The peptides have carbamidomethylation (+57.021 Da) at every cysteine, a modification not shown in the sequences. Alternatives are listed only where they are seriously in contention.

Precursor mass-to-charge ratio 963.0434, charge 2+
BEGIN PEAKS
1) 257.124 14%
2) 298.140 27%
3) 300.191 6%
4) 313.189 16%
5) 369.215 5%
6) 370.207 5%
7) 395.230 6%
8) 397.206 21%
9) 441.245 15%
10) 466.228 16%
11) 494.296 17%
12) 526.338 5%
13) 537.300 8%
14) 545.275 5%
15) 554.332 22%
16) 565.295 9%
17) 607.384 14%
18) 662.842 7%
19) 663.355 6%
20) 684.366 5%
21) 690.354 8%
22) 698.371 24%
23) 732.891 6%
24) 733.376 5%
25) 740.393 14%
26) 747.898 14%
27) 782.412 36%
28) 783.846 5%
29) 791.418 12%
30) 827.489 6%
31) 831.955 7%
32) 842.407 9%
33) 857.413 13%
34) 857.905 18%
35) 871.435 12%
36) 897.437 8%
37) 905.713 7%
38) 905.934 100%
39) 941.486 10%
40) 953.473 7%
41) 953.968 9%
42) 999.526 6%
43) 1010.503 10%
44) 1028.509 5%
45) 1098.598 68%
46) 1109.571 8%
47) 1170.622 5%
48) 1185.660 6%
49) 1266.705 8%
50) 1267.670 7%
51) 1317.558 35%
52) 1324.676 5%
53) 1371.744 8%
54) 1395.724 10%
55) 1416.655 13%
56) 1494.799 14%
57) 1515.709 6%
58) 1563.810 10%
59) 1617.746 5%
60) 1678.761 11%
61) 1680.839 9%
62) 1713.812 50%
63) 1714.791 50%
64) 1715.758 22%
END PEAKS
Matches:
1) AIQQLGEMKVPEAVSVLL - 0.99
Modified residues: none | Molecular formula: C86H149N21O26S | Precursor mass error: +1.0 ppm | Bonds covered: 11 of 17 | From protein: Conserved domain protein (MXAN_3291, Q1D783) | Location: 36-53 | Organism: Myxococcus xanthus
Peaks accounted for: y8 at 827.489, y13 at 1371.744, b3 at 313.189, b4 at 441.245, b5 at 554.332, b7 at 740.393, b8 at 871.435, b9 at 999.526, b10 at 1098.598, b12 at 1324.676, b12++ at 662.842, b13 at 1395.724, b13++ at 698.371, b14 at 1494.799, b14++ at 747.898, b15++ at 791.418, b5-NH3 at 537.300, b15-H2O at 1563.810, b15-H2O++ at 782.412, b16-H2O++ at 831.955, a5 at 526.338, internal-PEA at 298.140, internal-SVL at 300.191, internal-IQQ at 370.207, internal-VPEA at 397.206

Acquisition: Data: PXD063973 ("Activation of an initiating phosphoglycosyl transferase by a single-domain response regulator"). The sample was sourced from Myxococcus xanthus DK 1622. The sample: strain: DK1622 background; material: cells. Digest: trypsin. Instrument: Orbitrap Exploris 480; fragmentation: HCD.